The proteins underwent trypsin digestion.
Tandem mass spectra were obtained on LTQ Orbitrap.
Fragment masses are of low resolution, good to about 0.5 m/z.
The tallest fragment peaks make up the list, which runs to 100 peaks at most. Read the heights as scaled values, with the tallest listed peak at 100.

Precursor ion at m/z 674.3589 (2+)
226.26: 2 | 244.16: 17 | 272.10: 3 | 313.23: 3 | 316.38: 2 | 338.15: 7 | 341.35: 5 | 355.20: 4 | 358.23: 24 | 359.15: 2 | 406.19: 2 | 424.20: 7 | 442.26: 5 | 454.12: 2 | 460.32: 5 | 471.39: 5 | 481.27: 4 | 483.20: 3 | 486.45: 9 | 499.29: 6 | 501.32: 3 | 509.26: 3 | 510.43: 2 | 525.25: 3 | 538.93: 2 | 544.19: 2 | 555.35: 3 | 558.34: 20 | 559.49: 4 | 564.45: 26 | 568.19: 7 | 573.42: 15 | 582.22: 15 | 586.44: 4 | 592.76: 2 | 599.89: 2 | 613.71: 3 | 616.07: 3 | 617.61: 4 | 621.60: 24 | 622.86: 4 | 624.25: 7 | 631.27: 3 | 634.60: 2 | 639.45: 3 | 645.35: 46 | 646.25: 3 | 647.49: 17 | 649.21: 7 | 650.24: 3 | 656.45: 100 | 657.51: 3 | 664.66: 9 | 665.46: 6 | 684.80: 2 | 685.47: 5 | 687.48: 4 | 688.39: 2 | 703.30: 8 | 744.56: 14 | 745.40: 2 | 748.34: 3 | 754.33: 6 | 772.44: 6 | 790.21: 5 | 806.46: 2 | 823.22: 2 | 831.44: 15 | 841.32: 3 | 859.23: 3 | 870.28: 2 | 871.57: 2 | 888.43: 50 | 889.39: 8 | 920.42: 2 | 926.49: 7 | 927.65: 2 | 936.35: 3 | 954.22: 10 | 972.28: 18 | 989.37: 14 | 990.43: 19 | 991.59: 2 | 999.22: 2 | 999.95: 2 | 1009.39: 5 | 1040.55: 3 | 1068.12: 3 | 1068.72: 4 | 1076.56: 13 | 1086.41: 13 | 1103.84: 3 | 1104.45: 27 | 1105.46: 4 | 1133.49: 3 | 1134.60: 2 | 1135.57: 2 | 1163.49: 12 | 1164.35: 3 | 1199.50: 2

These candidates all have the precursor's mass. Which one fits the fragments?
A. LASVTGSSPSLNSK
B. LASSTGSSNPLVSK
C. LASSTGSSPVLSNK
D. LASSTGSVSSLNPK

LASSTGSVSSLNPK, option D. The counts of b and y ions that match are 9 for A, 13 for B, 13 for C and 20 for D.

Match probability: 99%
Interpreted peaks: 244.16: y2 or a3, 272.10: b3, 358.23: y3, 442.26: b5-H2O, 460.32: b5, 471.39: y4, 486.45: y10-H2O²⁺, 499.29: b6-H2O, 558.34: y5, 559.49: y5 M+1, 573.42: y12-H2O²⁺, 582.22: y12²⁺, 645.35: y6, 646.25: y6 M+1, 703.30: b8, 744.56: y7, 745.40: y7 M+1, 772.44: b9-H2O, 831.44: y8, 888.43: y9, 889.39: y9 M+1, 989.37: y10, 990.43: b11, 991.59: b11 M+1, 1076.56: y11, 1104.45: b12, 1105.46: b12 M+1, 1163.49: y12, 1164.35: y12 M+1